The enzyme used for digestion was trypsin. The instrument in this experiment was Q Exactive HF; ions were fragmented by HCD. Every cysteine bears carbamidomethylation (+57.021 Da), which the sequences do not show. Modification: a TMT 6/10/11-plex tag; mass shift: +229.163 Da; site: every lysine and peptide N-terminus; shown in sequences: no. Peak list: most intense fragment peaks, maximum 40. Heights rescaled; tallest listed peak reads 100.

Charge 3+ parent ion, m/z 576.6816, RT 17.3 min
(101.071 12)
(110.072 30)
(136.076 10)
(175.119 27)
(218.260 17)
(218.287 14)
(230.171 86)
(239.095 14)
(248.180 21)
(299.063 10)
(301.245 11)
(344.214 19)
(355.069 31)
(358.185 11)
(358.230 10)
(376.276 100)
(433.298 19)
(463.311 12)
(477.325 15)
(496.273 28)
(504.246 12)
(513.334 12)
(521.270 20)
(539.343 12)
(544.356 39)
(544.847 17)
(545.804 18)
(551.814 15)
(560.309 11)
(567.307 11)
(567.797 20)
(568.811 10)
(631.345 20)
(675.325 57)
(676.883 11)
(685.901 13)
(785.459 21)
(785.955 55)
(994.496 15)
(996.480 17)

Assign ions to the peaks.
376.28 y1+
513.33 y2+
685.90 y7++
358.23 b1+
551.81 b5++
676.88 b7++
101.07 immonium Q
110.07 immonium H
230.17 intact tag

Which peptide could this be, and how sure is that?
QEKEELHK [95%]

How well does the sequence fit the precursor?
The error is +2.5 ppm relative to the theoretical m/z of 576.6801.